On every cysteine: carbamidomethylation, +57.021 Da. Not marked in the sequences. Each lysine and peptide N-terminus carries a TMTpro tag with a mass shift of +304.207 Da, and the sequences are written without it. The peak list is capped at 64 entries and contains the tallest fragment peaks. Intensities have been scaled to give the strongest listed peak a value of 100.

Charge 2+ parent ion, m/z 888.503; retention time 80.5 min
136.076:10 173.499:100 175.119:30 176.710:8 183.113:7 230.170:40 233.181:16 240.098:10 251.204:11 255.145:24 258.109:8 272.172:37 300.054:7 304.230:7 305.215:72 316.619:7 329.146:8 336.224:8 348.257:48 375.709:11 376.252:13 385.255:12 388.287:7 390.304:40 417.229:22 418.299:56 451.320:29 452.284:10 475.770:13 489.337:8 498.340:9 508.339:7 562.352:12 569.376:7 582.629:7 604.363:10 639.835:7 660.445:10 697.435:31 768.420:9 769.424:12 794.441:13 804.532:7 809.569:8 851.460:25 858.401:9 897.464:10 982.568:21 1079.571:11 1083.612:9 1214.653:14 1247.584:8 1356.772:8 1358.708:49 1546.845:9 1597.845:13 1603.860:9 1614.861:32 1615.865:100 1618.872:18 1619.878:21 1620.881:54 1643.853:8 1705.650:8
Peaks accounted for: 175.12 (y1) | 255.15 (y2-NH3) | 272.17 (y2) | 305.22 (cleaved tag) | 329.15 (int(EQA)) | 385.26 (y3) | 390.30 (a1) | 418.30 (b1) | 498.34 (y4) | 562.35 (b3) | 569.38 (y5) | 697.44 (y6) | 794.44 (b5) | 851.46 (b6) | 982.57 (y9) | 1079.57 (b8) | 1083.61 (y10) | 1214.65 (y11) | 1358.71 (y13)
Best candidate: IGSMTGVEQALLPR
Reliability: high
Other possibilities: none
Mods: only the fixed ones | Formula: C71[13C]7H135N19[15N]2O23S | Matched intensity: 38% | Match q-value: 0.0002 | Neutral mass: 1774.991 Da

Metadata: The biological source of the sample is Rattus norvegicus. Sample conditions: material: whole brain. The sample was digested using trypsin. The measurements used Orbitrap Fusion as the mass spectrometer and HCD for fragmentation.